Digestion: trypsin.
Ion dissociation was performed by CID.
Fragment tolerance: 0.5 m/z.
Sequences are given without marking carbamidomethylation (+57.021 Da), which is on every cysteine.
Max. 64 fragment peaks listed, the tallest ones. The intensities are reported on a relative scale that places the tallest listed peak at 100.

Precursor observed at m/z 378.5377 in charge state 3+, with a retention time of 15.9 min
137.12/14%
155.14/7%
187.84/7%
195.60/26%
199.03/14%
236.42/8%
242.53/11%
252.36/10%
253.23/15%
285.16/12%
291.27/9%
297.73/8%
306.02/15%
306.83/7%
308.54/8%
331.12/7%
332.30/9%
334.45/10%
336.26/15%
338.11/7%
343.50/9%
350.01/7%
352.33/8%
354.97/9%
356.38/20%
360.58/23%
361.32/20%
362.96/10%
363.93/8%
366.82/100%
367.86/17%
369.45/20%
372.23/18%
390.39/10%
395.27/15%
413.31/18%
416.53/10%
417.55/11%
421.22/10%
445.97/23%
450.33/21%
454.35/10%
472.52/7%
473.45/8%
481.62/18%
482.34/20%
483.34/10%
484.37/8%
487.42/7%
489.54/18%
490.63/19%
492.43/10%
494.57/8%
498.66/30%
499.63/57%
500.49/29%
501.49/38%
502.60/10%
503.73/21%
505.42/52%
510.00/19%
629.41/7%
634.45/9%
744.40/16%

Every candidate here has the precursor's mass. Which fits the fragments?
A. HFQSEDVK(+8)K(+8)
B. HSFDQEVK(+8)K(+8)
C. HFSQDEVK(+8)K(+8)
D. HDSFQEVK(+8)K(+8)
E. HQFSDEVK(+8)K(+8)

Option A.

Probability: 90%
Fragment annotation:
y(1): 155.14
y(4)++: 253.23
b(2): 285.16
y(2): 291.27
y(6)++: 361.32
y(3): 390.39
b(3)-H2O: 395.27
b(3): 413.31
y(4)-H2O: 487.42
y(8)++: 498.66
y(4): 505.42
b(5): 629.41
y(5): 634.45
b(6): 744.40